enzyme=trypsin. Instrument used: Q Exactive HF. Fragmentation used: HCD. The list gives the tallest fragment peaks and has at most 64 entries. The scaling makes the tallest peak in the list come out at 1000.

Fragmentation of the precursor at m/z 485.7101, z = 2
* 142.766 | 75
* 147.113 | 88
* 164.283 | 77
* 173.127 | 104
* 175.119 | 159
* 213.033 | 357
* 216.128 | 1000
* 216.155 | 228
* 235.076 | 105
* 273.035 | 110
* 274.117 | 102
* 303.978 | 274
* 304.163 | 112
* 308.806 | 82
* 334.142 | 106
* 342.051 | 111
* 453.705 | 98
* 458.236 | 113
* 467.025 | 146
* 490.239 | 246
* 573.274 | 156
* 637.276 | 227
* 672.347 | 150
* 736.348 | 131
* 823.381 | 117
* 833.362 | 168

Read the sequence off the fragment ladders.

The neutral mass calculated from the precursor m/z 485.7101 and charge 2+ is 969.406 Da.

y series (read from the C-terminus; start 19.018, water plus a proton):
y1 175.119: +156.101 = R
y2 304.163: +129.044 = E
y3 490.239: +186.076 = W
y4 637.276: +147.037 = M(+15.99)
y5 736.348: +99.072 = V
y6 823.381: +87.033 = S
The whole peptide (MH+) lies 147.03 above the last y ion, matching M(+15.99)

b series, N-terminal residue first, counted from a proton (1.007):
b2 235.076: +234.069 = a gap that could be M(+15.99) + S
b3 334.142: +99.066 = V

Peptide matched to the spectrum: M[Oxidation]SVM[Oxidation]WER, computed mass 969.405 Da.

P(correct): 99%
Fragment ions: y1+ = 175.119 | b2+ = 235.076 | y2+ = 304.163 | b3+ = 334.142 | y3+ = 490.239 | y4+ = 637.276 | y5-CH4SO+ = 672.347 | y5+ = 736.348 | y6+ = 823.381